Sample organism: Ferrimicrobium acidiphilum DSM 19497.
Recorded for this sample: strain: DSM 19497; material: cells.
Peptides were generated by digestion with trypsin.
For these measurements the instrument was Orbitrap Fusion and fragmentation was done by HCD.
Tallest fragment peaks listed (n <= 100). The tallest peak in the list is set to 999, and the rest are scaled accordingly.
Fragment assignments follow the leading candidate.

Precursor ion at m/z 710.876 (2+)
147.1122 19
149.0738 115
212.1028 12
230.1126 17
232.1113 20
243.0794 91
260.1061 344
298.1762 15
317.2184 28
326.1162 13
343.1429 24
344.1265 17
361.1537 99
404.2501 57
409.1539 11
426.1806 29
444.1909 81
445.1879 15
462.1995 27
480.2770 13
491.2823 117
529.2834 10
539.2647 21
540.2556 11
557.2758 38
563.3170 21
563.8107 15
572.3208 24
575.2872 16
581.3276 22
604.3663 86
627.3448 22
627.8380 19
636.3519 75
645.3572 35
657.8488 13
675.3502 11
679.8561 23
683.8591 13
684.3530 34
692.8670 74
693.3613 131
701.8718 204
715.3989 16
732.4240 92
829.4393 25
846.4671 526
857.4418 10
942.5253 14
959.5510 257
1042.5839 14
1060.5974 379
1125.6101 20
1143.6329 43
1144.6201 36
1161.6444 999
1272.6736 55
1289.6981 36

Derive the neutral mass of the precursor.
Result 1419.737 Da; calc: (m/z − 1.00728) × 2.

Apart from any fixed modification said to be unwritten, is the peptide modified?
Nope.

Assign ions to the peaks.
147.1122 [y_1]; 317.2184 [y_3]; 404.2501 [y_4]; 491.2823 [y_5]; 604.3663 [y_6]; 732.4240 [y_7]; 846.4671 [y_8]; 959.5510 [y_9]; 480.2770 [y_9²⁺]; 1060.5974 [y_10]; 1161.6444 [y_11]; 581.3276 [y_11²⁺]; 1289.6981 [y_12]; 645.3572 [y_12²⁺]; 260.1061 [b_2]; 361.1537 [b_3]; 462.1995 [b_4]; 575.2872 [b_5]; 715.3989 [y_7-NH3]; 829.4393 [y_8-NH3]; 942.5253 [y_9-NH3]; 1042.5839 [y_10-H2O]; 1143.6329 [y_11-H2O]; 1144.6201 [y_11-NH3]; 572.3208 [y_11-H2O²⁺]; 1272.6736 [y_12-NH3]; 636.3519 [y_12-H2O²⁺]; 243.0794 [b_2-NH3]; 343.1429 [b_3-H2O]; 344.1265 [b_3-NH3]; 444.1909 [b_4-H2O]; 557.2758 [b_5-H2O]; 232.1113 [a_2]; 701.8718 [precursor-H2O²⁺]; 212.1028 [int. QT-H2O]; 230.1126 [int. QT]

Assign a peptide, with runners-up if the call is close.
MQTTINQLSSGLK - 0.99